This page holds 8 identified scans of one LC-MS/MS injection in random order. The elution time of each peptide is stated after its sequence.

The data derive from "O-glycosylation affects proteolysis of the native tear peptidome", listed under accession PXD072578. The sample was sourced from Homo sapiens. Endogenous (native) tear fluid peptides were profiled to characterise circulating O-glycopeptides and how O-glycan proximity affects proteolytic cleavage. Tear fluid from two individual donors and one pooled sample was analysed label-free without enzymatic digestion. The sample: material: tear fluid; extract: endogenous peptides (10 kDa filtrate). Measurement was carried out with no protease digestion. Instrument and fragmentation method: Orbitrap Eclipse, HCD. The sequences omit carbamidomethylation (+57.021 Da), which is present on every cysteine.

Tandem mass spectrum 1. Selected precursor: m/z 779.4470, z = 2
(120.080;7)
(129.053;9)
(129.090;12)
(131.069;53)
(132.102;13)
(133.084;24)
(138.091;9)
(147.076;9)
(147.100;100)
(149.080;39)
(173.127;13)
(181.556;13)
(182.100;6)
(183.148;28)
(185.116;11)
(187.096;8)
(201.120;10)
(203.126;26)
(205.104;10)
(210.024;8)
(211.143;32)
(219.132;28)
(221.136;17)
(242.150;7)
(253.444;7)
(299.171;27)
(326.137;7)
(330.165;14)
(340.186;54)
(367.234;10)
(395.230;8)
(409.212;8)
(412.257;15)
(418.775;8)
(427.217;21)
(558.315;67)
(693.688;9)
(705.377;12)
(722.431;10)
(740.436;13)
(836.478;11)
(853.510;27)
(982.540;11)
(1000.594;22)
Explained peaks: y(1) 132.102 | y(2) 219.132 | y(5) 558.315 | y(6) 705.377 | b(3) 299.171 | b(4) 412.257 | b(7) 740.436 | b(8) 853.510 | b(9) 1000.594 | y(2)-H2O 201.120 | y(3)-H2O 330.165 | b(4)-NH3 395.230 | b(7)-H2O 722.431 | b(8)-NH3 836.478 | internal PLE 340.186 | internal PLES 427.217 | imm. F 120.080
Assignment: QAVILSQLFPLESI
Match confidence: 0.99
Recorded at 78.2 min

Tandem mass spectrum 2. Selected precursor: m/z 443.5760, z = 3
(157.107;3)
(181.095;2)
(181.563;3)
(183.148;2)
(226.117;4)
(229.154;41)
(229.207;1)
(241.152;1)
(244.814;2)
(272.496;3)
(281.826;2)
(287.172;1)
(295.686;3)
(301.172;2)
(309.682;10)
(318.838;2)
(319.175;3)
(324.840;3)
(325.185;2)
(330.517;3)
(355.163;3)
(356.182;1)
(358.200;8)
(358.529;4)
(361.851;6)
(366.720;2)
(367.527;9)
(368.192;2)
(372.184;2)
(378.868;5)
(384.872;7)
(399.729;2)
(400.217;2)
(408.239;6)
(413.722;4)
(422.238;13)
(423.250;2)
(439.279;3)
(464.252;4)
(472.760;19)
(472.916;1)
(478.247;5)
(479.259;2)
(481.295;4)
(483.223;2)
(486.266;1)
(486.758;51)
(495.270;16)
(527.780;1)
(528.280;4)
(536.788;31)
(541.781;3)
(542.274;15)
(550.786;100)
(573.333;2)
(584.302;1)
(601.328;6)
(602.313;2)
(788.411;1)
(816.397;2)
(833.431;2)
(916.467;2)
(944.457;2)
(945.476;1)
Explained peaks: y(2) 229.154 | b(4) 481.295 | b(4)²⁺ 241.152 | b(5)²⁺ 309.682 | b(7)²⁺ 422.238 | b(8)²⁺ 486.758 | b(9)²⁺ 550.786 | b(5)-NH3 601.328 | b(5)-NH3²⁺ 301.172 | b(7)-NH3²⁺ 413.722 | b(8)-NH3²⁺ 478.247 | b(9)-H2O²⁺ 541.781 | b(9)-NH3²⁺ 542.274 | internal PQ 226.117
Assignment: RPARHPQEQPL
Match confidence: 0.99
Recorded at 17.7 min

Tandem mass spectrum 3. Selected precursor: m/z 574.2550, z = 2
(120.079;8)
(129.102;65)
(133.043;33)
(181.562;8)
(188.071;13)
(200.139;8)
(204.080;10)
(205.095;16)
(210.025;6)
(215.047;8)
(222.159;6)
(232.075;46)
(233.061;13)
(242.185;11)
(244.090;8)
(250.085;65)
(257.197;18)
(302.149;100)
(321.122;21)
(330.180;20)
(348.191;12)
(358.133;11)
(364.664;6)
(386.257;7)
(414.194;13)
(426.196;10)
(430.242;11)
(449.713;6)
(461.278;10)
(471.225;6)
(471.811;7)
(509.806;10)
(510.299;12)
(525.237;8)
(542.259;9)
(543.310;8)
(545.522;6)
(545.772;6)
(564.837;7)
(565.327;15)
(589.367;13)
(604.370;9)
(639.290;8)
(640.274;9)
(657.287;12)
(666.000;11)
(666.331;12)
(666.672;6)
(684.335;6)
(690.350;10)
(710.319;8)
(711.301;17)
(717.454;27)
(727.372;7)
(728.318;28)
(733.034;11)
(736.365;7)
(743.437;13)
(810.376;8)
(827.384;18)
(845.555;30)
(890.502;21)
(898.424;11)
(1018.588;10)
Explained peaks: y(2) 250.085 | y(3) 321.122 | b(2) 244.090 | b(3) 358.133 | b(4) 471.225 | b(5) 542.259 | b(6) 657.287 | b(7) 728.318 | b(8) 827.384 | b(9) 898.424 | y(2)-H2O 232.075 | b(5)-NH3 525.237 | b(7)-H2O 710.319 | b(7)-NH3 711.301 | b(8)-NH3 810.376 | internal DNIA 414.194 | imm. C(cam) 133.043
Assignment: QDNIADAVACA
Match confidence: 0.99
Recorded at 49.1 min

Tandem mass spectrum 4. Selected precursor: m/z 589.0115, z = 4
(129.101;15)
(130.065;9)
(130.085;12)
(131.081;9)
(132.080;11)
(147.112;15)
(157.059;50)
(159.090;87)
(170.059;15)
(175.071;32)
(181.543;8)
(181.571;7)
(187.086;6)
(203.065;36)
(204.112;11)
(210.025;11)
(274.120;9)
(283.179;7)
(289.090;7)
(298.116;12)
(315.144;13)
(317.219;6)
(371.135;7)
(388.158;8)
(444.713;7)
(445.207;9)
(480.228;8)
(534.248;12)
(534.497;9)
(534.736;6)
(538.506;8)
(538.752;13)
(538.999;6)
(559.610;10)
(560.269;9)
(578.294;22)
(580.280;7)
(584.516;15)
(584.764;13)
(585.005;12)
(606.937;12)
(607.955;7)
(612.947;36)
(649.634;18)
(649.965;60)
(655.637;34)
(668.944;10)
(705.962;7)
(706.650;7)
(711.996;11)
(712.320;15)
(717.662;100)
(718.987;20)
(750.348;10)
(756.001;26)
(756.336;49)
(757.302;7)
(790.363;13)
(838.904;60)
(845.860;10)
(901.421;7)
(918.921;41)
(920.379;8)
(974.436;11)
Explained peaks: y(1) 147.112 | y(3) 317.219 | y(5) 578.294 | y(7) 790.363 | y(14)²⁺ 838.904 | y(14)³⁺ 559.610 | y(15)²⁺ 918.921 | y(15)³⁺ 612.947 | y(16)³⁺ 655.637 | y(17)³⁺ 717.662 | y(18)³⁺ 756.001 | b(2) 203.065 | y(1)-H2O 129.101 | y(1)-NH3 130.085 | y(16)-NH3²⁺ 974.436 | b(3)-H2O 371.135 | a(2) 175.071 | parent-H2O⁴⁺ 584.516 | parent-NH3⁴⁺ 584.764 | internal WQ 315.144 | imm. W 159.090 | y(18)³⁺+i 756.336
Assignment: SDWQCPGKKRCCPDTCGIK
Match confidence: 0.99
Recorded at 27.6 min

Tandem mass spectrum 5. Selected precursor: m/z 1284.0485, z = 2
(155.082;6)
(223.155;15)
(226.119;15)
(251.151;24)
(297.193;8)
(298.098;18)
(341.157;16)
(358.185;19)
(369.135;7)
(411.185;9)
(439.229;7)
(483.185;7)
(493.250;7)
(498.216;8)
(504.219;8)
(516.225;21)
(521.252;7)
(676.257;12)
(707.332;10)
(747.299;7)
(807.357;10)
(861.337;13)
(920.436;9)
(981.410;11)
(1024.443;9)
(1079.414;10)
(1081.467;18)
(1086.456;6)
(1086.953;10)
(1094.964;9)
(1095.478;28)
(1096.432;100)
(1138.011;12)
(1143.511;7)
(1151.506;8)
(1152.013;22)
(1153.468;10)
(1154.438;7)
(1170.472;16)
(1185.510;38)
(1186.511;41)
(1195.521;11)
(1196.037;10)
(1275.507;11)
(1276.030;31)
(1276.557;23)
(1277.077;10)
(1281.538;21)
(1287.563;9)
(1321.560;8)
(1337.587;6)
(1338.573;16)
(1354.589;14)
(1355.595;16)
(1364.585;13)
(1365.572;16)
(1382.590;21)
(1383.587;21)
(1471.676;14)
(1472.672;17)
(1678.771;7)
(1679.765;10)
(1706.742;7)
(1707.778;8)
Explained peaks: y(4) 516.225 | y(5) 676.257 | y(6) 747.299 | y(7) 861.337 | y(11) 1185.510 | y(14) 1471.676 | b(3) 358.185 | b(4) 521.252 | b(5) 707.332 | b(7) 981.410 | b(8) 1096.432 | b(9) 1153.468 | b(10) 1281.538 | b(11) 1382.590 | b(15) 1706.742 | b(19)²⁺ 1094.964 | b(20)²⁺ 1151.506 | y(4)-H2O 498.216 | b(3)-NH3 341.157 | b(4)-NH3 504.219 | b(8)-NH3 1079.414 | b(11)-H2O 1364.585 | b(11)-NH3 1365.572 | b(19)-NH3²⁺ 1086.456 | b(21)-NH3²⁺ 1186.511 | a(4) 493.250 | internal PG 155.082 | internal HL-CO 223.155 | internal PGA 226.119 | internal HL 251.151 | internal CH 298.098 | internal ACH 369.135 | internal CHL 411.185 | internal PGAVN 439.229 | b(19)-NH3²⁺+i 1086.953 | b(11)+i 1383.587 | y(14)+i 1472.672
Assignment: NSRYWCNDGKTPGAVNACHLSC
Match confidence: 0.99
Recorded at 38.9 min

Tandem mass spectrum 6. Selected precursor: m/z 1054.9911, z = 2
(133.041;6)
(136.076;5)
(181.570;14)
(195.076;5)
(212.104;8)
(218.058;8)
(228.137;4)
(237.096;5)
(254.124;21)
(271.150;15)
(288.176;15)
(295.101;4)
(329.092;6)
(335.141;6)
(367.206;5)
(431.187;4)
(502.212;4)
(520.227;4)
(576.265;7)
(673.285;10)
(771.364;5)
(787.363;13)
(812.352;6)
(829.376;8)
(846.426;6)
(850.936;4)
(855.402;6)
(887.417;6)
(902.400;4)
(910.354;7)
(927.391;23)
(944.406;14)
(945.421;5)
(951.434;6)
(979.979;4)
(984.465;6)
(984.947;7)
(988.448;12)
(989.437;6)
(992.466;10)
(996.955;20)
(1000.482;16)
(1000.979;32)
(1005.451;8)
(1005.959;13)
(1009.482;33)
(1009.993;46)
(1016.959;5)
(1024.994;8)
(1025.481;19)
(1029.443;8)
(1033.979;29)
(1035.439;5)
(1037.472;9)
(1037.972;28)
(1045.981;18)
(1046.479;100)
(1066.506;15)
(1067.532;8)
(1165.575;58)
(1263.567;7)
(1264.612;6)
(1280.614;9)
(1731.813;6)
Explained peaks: y(3) 335.141 | y(5) 520.227 | y(9) 1066.506 | y(10) 1165.575 | y(11) 1280.614 | b(2) 271.150 | b(3) 431.187 | b(5) 673.285 | b(6) 829.376 | b(7) 944.406 | y(11)-NH3 1263.567 | b(2)-NH3 254.124 | b(6)-NH3 812.352 | b(7)-NH3 927.391 | b(8)-H2O 1025.481 | parent-H2O²⁺ 1045.981 | parent-NH3²⁺ 1046.479 | internal GC 218.058 | imm. C(cam) 133.041 | imm. Y 136.076
Assignment: NRCQNRDVRQYVQGCGV
Match confidence: 0.99
Recorded at 34.1 min

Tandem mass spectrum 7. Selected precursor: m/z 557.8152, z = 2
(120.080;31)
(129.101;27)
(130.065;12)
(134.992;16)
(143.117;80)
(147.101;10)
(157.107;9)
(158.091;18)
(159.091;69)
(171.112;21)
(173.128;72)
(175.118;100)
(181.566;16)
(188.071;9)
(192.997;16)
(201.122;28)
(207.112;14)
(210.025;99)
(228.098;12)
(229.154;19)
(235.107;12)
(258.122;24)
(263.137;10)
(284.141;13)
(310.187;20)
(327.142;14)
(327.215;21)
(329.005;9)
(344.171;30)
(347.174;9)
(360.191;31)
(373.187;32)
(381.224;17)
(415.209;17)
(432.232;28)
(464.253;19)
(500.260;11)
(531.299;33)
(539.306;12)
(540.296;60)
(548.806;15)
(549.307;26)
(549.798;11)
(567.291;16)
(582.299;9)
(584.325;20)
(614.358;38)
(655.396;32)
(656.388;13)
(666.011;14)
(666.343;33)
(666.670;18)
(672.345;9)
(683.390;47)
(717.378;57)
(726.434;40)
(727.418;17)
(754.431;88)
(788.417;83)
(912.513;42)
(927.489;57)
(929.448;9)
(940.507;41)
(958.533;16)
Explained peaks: y(1) 175.118 | y(3) 432.232 | y(4) 531.299 | y(5) 717.378 | y(6) 788.417 | b(2) 171.112 | b(3) 327.215 | b(5) 584.325 | b(6) 683.390 | b(7) 754.431 | b(8) 940.507 | y(1)-H2O 157.107 | y(1)-NH3 158.091 | y(2)-NH3 344.171 | y(3)-NH3 415.209 | y(7)-NH3 927.489 | y(7)-NH3²⁺ 464.253 | b(3)-NH3 310.187 | b(4)-NH3 381.224 | a(2) 143.117 | a(6) 655.396 | a(7) 726.434 | a(8) 912.513 | parent-H2O²⁺ 548.806 | parent-NH3²⁺ 549.307 | internal AW 258.122 | imm. W 159.091
Assignment: GIRAWVAWR
Match confidence: 0.99
Recorded at 51.0 min

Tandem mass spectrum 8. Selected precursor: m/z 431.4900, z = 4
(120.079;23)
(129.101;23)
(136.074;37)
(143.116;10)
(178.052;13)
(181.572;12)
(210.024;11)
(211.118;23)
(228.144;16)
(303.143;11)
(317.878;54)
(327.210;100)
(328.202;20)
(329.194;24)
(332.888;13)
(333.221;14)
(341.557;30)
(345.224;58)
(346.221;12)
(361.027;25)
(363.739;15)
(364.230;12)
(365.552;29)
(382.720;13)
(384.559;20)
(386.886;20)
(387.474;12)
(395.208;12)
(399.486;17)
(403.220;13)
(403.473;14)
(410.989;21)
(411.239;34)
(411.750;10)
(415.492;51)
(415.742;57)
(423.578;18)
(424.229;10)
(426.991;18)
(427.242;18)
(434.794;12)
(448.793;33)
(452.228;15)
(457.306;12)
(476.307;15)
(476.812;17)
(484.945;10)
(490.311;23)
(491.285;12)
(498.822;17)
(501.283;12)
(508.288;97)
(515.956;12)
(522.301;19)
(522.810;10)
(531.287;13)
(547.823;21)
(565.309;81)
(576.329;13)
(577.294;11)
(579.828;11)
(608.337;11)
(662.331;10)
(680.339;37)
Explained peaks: y(3) 345.224 | y(4) 508.288 | y(5) 565.309 | y(6) 680.339 | y(10)²⁺ 577.294 | b(2) 228.144 | b(3) 329.194 | b(6)²⁺ 363.739 | b(8)²⁺ 448.793 | b(10)²⁺ 579.828 | b(10)³⁺ 386.886 | b(11)²⁺ 608.337 | b(14)³⁺ 531.287 | y(3)-NH3 328.202 | y(6)-H2O 662.331 | b(2)-NH3 211.118 | parent-CH4SO⁴⁺ 415.492 | parent-H2O⁴⁺ 426.991 | parent-NH3⁴⁺ 427.242 | imm. Y 136.074 | parent-CH4SO⁴⁺+i 415.742
Assignment: ARTLKRLGM(ox)DGYRGI
Match confidence: 0.99
Recorded at 33.2 min